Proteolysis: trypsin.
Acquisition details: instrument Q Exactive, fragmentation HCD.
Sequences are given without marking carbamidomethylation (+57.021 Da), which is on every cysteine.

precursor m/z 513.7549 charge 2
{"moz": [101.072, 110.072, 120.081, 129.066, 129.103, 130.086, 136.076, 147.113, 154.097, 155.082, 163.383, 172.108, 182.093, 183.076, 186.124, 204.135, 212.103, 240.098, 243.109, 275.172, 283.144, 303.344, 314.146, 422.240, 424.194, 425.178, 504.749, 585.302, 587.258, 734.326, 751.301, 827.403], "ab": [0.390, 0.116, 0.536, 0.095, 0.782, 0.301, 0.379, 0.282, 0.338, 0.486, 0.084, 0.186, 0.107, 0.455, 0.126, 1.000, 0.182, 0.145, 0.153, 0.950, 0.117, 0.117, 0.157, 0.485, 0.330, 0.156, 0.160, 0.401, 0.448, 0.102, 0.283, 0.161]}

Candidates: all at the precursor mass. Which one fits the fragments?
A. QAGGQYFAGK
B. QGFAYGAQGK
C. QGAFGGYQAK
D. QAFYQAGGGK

QAGGQYFAGK, labeled A. The number of matched b and y ions is 7 for A, 2 for B, 1 for C and 3 for D.

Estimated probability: 0.99
Identified fragments: 204.135 y2, 275.172 y3, 129.103 y1-H2O, 120.081 immonium F, 422.240 y4, 183.076 b2-NH3, 587.258 b6-H2O, 585.302 y5, 101.072 a1, 136.076 immonium Y, 424.194 b5-H2O, 130.086 y1-NH3, 147.113 y1, 172.108 a2, 827.403 y8, 504.749 p-H2O++, 314.146 b4, 425.178 b5-NH3, 243.109 int GGQ, 240.098 b3-NH3, 186.124 y2-H2O, 182.093 b2-H2O, 734.326 b7-H2O, 129.066 int AG